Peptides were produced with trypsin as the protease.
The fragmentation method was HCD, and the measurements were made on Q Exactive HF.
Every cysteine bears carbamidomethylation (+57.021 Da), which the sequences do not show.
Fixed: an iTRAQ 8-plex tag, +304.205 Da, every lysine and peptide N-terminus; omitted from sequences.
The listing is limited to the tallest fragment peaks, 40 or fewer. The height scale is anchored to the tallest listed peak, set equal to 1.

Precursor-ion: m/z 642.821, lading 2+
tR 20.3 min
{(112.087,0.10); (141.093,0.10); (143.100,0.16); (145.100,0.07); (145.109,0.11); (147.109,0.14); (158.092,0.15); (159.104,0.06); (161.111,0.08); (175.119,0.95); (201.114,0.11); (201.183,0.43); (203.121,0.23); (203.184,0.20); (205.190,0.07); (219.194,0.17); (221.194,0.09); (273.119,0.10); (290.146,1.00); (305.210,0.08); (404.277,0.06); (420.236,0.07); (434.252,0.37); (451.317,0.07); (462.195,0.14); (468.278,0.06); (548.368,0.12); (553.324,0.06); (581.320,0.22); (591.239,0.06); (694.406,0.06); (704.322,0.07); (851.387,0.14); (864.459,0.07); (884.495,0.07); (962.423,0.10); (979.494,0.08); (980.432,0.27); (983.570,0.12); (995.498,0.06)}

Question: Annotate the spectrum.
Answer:
290.146	y_2
175.119	y_1
434.252	b_1
581.320	b_2
158.092	y_1-NH3
851.387	y_7
462.195	y_4
273.119	y_2-NH3
112.087	immonium R-NH3
305.210	intact tag
704.322	y_6
591.239	y_5
553.324	a_2
995.498	b_6
694.406	b_3

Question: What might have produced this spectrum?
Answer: EFIEGDDR (confident)

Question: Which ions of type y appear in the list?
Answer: y1, y2, y4, y5, y6 and y7.